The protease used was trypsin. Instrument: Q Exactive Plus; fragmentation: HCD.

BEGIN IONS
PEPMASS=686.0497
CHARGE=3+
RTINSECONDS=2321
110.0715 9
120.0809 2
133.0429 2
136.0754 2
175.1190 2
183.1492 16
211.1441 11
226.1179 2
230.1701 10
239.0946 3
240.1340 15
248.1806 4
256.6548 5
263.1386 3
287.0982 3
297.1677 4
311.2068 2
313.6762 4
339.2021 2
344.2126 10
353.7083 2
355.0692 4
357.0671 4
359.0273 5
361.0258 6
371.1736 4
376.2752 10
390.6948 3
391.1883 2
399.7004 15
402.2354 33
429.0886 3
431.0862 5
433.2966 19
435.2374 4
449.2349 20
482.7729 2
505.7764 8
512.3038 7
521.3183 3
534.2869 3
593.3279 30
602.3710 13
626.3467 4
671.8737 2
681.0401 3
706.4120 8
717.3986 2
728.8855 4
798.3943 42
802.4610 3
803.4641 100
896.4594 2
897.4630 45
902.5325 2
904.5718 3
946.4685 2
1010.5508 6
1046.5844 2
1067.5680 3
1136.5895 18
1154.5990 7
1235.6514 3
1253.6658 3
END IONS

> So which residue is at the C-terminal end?
Residue: lysine (K).

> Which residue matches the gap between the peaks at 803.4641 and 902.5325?
A residue mass of 99.0684, that of valine (V), matches the observed gap of 99.0684.

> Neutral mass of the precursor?
Neutral mass = 3 × (m/z − 1.00728) = 2055.127 Da.

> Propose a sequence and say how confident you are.
(+229.16)-NPANGDVIGSVPLC(+57.02)GK(+229.16)
How sure: 0.99

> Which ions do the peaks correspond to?
376.2752 is y(1), 433.2966 is y(2), 593.3279 is y(3), 297.1677 is y(3)²⁺, 706.4120 is y(4), 353.7083 is y(4)²⁺, 803.4641 is y(5), 402.2354 is y(5)²⁺, 902.5325 is y(6), 1046.5844 is y(8), 344.2126 is b(1), 512.3038 is b(3), 626.3467 is b(4), 798.3943 is b(6), 897.4630 is b(7), 1010.5508 is b(8), 1067.5680 is b(9), 1154.5990 is b(10), 1253.6658 is b(11), 1136.5895 is b(10)-H2O, 1235.6514 is b(11)-H2O, 183.1492 is internal PL-CO, 211.1441 is internal PL, 287.0982 is internal NGD, 371.1736 is internal PLC(+57.02), 133.0429 is imm C(cam), 230.1701 is cleaved tag

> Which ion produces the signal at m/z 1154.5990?
m/z 1154.5990: b(10), the first 10 residues (NPANGDVIGS), charge 1+.